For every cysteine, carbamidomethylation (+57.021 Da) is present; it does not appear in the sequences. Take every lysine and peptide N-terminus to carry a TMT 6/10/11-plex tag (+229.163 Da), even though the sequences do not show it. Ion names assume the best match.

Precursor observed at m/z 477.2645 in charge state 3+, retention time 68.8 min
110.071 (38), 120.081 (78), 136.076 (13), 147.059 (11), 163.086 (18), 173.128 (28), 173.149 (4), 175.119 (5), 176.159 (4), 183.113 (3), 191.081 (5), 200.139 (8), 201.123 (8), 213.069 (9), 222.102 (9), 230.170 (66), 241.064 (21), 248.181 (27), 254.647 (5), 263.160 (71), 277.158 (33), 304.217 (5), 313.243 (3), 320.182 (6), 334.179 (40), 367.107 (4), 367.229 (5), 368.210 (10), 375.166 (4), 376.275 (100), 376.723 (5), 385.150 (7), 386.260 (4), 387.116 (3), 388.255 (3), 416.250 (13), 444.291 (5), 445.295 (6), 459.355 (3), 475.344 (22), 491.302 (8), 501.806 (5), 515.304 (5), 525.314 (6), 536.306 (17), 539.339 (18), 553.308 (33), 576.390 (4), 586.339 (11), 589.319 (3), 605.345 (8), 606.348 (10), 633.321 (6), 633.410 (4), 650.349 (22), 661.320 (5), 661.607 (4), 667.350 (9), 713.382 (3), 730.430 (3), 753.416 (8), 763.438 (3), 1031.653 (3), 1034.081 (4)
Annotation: 376.275 (y1 +K), 536.306 (y2 +C), 650.349 (y3 +N), 763.438 (y4 +I), 416.250 (b1 +W), 553.308 (b2 +H), 277.158 (b2(2+)), 667.350 (b3 +N), 334.179 (b3(2+)), 633.321 (y3-17), 388.255 (a1), 525.314 (a2), 110.071 (Imm-H), 230.170 (whole tag)
Sequence: WHNINCK
Probability correct: 98%
PTMs: only the fixed ones
Formula: C58[13C]8H102N16[15N]2O15S
Calculated mass: 1428.7702 Da
Error: +1.0 ppm
Share of listed intensity explained: 43%
Bonds covered: 6 of 6
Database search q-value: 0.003
Order not fixed by the main ion series: none

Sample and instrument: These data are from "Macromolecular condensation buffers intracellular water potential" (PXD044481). The sample was sourced from Mus musculus. Sample details: material: primary lung fibroblasts; tmt channels: control, hypoosmotic, hyperosmotic, low temperature, high temperature (duplicates) mixed in one run. The proteins had been digested by trypsin. Precursors were fragmented using HCD; instrument: Q Exactive.